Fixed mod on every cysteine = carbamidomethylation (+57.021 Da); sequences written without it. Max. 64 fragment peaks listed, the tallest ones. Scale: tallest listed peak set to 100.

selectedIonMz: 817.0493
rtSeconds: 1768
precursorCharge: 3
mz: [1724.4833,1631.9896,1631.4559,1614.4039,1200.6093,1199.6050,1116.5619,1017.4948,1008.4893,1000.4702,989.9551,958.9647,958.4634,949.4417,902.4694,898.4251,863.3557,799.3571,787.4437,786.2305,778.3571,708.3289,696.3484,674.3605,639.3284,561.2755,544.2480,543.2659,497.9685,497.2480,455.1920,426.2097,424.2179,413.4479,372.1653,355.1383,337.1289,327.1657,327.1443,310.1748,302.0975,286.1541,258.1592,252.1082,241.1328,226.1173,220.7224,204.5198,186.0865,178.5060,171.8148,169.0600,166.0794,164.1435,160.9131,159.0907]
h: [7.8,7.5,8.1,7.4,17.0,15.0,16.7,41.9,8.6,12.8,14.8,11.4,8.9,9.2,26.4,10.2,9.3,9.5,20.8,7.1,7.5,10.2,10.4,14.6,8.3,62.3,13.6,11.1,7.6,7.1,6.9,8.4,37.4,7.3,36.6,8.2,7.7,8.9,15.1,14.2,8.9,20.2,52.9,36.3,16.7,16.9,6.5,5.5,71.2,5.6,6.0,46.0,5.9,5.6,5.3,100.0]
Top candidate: GQWVADDATNKM(ox)VN(deam)DLIHNYK (prob. 99%)
Mods: oxidation on M12 and deamidation on N14
Molecular formula: C106H161N29O36S
Theoretical neutral mass: 2448.1380 Da
Precursor mass error: -4.9 ppm
Explained intensity: 72%
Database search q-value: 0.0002
Identified fragments: 159.09 imm(W), 186.09 b2, 561.28 y4, 258.16 internal WV-CO, 169.06 b2-NH3, 1017.49 y8, 424.22 y3, 372.17 b3, 252.11 internal HN, 902.47 y7, 787.44 y6, 286.15 internal WV, 1200.61 y10-CH4SO iso1, 1116.56 y9, 1199.61 y10-CH4SO, 989.96 y17²⁺, 674.36 y5, 310.17 y2, 544.25 y4-NH3, 1000.47 y8-NH3, 543.27 y4-H2O, 696.35 y11²⁺, 302.10 internal ADD, 355.14 b3-NH3

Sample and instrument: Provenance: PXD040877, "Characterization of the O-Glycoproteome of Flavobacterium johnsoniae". Organism of origin: Flavobacterium johnsoniae UW101. Recorded for this sample: strain: UW101; material: soluble fraction; extract: SDS-PAGE gel bands, trypsin digest. Proteolysis was carried out with trypsin. Note that the instrument was Orbitrap Fusion Lumos.